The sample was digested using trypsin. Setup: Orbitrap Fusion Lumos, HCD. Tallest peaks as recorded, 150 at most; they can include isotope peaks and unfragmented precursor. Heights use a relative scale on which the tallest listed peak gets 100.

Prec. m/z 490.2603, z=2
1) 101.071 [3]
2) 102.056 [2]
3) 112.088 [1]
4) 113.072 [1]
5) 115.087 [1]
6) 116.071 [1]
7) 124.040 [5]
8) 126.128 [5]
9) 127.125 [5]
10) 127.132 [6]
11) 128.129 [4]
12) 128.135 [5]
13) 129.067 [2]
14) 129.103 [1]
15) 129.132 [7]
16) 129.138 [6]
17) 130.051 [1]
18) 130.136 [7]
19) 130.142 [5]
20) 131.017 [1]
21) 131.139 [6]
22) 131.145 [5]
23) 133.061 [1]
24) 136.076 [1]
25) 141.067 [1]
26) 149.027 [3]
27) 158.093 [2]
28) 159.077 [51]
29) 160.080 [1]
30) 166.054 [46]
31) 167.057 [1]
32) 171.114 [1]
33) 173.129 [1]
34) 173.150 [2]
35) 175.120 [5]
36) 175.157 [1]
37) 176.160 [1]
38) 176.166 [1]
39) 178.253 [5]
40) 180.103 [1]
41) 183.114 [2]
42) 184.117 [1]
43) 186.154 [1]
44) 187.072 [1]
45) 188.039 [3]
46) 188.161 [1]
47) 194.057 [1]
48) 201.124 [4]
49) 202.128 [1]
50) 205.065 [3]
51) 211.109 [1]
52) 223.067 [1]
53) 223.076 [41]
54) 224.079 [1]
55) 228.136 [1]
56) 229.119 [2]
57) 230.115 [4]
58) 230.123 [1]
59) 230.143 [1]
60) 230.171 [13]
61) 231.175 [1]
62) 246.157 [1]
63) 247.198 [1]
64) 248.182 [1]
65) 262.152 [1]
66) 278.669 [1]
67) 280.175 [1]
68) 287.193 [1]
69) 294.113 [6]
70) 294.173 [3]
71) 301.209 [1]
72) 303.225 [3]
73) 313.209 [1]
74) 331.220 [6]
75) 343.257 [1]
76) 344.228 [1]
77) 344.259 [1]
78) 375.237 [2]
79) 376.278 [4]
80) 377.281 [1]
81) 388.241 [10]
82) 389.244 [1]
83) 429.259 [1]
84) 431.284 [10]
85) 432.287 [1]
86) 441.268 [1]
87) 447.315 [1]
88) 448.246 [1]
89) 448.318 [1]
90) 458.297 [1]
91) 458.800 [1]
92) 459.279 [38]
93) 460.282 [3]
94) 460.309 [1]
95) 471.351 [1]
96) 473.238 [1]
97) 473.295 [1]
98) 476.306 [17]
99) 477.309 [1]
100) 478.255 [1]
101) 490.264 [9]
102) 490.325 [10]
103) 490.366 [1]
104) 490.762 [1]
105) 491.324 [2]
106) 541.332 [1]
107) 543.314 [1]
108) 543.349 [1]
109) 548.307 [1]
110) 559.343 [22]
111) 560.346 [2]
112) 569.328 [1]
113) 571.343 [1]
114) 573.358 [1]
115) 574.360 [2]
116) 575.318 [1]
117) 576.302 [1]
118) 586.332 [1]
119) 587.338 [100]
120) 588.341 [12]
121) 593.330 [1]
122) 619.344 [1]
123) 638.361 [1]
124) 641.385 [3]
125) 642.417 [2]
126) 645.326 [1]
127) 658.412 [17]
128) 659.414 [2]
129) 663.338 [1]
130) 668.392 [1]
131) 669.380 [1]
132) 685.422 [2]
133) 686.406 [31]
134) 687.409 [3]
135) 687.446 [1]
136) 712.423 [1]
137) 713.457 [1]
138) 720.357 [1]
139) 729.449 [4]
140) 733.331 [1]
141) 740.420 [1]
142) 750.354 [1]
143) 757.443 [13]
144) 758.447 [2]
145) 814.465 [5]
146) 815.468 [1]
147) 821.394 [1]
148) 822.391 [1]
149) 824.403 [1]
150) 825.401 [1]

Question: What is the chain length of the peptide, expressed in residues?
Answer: It has 8 residues.

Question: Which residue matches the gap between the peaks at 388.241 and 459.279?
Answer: For a gap of 71.038, the match is alanine (A), with residue mass 71.037.

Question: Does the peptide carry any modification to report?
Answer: Yes, it has a TMT 6/10/11-plex tag on the N-terminus and oxidation on M8.

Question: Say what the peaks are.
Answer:
- imm(Q), 101.07
- y1-CH4SO, 102.06
- reporter, 126.13
- reporter, 127.13
- reporter, 127.13
- reporter, 128.13
- reporter, 128.14
- GA internal, 129.07
- reporter, 129.13
- reporter, 129.14
- reporter, 130.14
- reporter, 130.14
- reporter, 131.14
- reporter, 131.15
- y2-CH4SO, 159.08
- y2-CH4SO isotope, 160.08
- y1, 166.05
- y1 isotope, 167.06
- VA internal, 171.11
- y2-H2O, 205.07
- y2, 223.08
- y2 isotope, 224.08
- QV internal, 228.14
- y3-CH4SO, 230.12
- tag ion, 230.17
- tag ion isotope, 231.18
- y3, 294.11
- a1, 303.23
- b1, 331.22
- b2, 388.24
- b2 isotope, 389.24
- a3, 431.28
- a3 isotope, 432.29
- b3-H2O, 441.27
- b3, 459.28
- b3 isotope, 460.28
- a4, 559.34
- a4 isotope, 560.35
- b4-H2O, 569.33
- b4, 587.34
- b4 isotope, 588.34
- a5, 658.41
- a5 isotope, 659.41
- b5-H2O, 668.39
- b5-NH3, 669.38
- b5, 686.41
- b5 isotope, 687.41
- a6, 729.45
- b6-NH3, 740.42
- b6, 757.44
- b6 isotope, 758.45
- b7, 814.47
- b7 isotope, 815.47

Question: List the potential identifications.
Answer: [TMT6plex]-TGAQVAGM[Oxidation] (0.99)

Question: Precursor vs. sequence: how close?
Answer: Calculated m/z: 490.2576; error: +5.4 ppm.

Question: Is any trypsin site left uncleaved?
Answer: Count: 0.

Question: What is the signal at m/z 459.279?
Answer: The peak at m/z 459.279 is the ion b3, which here means the first 3 residues (TGA), charge 1+.